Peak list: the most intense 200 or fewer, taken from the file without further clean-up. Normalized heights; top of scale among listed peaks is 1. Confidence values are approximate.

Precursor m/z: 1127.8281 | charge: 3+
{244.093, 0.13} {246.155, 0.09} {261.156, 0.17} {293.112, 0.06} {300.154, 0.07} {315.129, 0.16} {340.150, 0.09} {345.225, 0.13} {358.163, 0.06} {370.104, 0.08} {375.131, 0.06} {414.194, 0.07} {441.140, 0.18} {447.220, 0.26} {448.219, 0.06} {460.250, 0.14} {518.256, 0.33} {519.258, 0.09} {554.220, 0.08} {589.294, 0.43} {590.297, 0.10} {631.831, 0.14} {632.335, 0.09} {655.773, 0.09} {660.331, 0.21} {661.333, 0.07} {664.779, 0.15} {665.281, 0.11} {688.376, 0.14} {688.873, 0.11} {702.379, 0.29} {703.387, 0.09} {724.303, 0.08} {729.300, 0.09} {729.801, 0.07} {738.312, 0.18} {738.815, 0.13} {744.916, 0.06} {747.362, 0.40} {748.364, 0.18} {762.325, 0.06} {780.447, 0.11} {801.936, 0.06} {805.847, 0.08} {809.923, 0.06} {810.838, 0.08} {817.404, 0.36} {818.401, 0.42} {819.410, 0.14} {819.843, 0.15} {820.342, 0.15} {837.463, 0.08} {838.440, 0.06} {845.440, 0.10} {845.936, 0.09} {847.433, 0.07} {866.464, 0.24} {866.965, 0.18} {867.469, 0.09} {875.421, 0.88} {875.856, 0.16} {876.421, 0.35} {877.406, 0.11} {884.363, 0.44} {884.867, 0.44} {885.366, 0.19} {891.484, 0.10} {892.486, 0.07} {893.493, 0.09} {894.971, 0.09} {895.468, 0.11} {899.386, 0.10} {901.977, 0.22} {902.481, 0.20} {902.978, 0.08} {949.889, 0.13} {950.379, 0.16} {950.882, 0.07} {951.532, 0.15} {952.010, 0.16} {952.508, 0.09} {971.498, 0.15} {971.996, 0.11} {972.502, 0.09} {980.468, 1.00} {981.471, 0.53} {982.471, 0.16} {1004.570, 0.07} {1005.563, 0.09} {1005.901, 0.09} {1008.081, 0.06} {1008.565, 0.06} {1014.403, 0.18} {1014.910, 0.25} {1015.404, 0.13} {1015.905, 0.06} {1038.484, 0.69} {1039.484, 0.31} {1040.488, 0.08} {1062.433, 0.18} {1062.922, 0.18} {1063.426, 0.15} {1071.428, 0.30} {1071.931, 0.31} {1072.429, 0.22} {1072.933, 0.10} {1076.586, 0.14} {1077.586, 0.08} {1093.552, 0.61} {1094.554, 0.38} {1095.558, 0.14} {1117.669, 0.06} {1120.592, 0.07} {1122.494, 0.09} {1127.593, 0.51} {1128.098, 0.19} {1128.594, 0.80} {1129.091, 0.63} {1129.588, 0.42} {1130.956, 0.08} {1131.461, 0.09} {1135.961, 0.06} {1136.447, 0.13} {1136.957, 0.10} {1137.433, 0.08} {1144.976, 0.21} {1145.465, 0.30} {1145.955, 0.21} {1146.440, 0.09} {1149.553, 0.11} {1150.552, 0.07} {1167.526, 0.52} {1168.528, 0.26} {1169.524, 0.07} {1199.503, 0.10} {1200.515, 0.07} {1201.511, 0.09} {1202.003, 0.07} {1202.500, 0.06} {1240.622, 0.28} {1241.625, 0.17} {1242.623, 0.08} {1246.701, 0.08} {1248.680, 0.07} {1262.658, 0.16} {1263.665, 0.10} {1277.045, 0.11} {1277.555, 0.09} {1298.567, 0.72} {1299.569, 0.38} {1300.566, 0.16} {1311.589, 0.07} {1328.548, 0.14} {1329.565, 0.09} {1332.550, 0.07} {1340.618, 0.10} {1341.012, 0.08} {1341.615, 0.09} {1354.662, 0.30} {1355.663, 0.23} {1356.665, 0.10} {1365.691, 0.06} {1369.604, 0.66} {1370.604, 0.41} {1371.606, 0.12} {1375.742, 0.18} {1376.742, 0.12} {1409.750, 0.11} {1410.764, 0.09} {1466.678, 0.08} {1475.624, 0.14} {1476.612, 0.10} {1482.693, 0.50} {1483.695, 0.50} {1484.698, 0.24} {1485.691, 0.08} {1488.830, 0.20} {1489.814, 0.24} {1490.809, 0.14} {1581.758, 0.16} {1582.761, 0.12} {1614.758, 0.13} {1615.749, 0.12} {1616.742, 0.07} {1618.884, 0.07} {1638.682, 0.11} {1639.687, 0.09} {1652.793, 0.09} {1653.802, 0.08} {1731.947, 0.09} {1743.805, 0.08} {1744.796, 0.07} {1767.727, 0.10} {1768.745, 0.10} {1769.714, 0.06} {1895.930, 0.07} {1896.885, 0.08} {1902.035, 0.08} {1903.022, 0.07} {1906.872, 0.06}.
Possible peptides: {"EIDFQEHYHEFYEMENFIYDLAAGENK": "secure"}
Modifications: none; Calculated monoisotopic mass: 3380.4608 Da; Bonds covered: 19 of 26; Source protein: Uncharacterized protein (100118565, A0A7M6UW47); Observed mass: 3380.462 Da; Stretches of unproven order: E1-D3, F4-E6, Y8-H9, G24-E25, N26-K27
Peak labels: y2 +NK (261.156) | y4 +GE (447.220) | y5 +A (518.256) | y6 +A (589.294) | y7 +L (702.379) | y8 +D (817.404) | y9 +Y (980.468) | y10 +I (1093.552) | y11 +F (1240.622) | y12 +N (1354.662) | y13 +E (1483.695) | y14 +M (1614.758) | y15 +E (1743.805) | y16 +Y (1906.872) | b3 +EID (358.163) | b6 +FQE (762.325) | b7 +H (899.386) | b9 +YH (1199.503) | b10 +E (1328.548) | b10 2+ (664.779) | b11 +F (1475.624) | b11 2+ (738.312) | b12 +Y (1638.682) | b12 2+ (819.843) | b13 +E (1767.727) | b13 2+ (884.363) | b14 2+ +M (949.889) | b15 2+ +E (1014.403) | b16 2+ +N (1071.428) | b17 2+ +F (1144.976) | b18 2+ +I (1201.511) | y13-NH3 (1466.678) | b3-H2O (340.150) | b10-H2O 2+ (655.773) | b11-H2O 2+ (729.300) | b12-H2O 2+ (810.838) | b13-NH3 2+ (875.856) | b17-H2O 2+ (1135.961) | b17-NH3 2+ (1136.447) | a10 (1300.566) | internal EN (244.093) | internal YE (293.112) | internal DLA (300.154) | internal MEN (375.131) | y4 iso1 (448.219) | y5 iso1 (519.258) | y6 iso1 (590.297) | b10 2+ iso1 (665.281) | y7 iso1 (703.387) | b11-H2O 2+ iso1 (729.801) | b11 2+ iso1 (738.815) | b12 2+ iso1 (820.342) | b13 2+ iso1 (884.867) | b13 2+ iso2 (885.366) | y9 iso1 (981.471) | y9 iso2 (982.471) | b15 2+ iso1 (1014.910) | b15 2+ iso2 (1015.404) | b15 2+ iso3 (1015.905) | b16 2+ iso1 (1071.931) | b16 2+ iso2 (1072.429) | b16 2+ iso3 (1072.933) | y10 iso1 (1094.554) | y10 iso2 (1095.558) | b17-NH3 2+ iso1 (1136.957) | b9 iso1 (1200.515) | b18 2+ iso1 (1202.003) | b18 2+ iso2 (1202.500) | y11 iso1 (1241.625) | y11 iso2 (1242.623) | y12 iso1 (1355.663) | y12 iso2 (1356.665) | y13 iso1 (1484.698) | y13 iso2 (1485.691) | y14 iso1 (1615.749) | y14 iso2 (1616.742) | b12 iso1 (1639.687) | y15 iso1 (1744.796) | b13 iso1 (1768.745)
Further peaks fit a co-eluting peptide: SKFQQEVYELLSQLDSITK, 2+, precursor 1128.59. Ions: b6 (748.364) | b7 (847.433) | y12 (1409.750) | b16 (1895.930)

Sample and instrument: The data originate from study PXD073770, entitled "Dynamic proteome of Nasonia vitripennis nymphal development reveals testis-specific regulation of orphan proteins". Sample species: Nasonia vitripennis. Digested with trypsin. The data come from Q Exactive HF.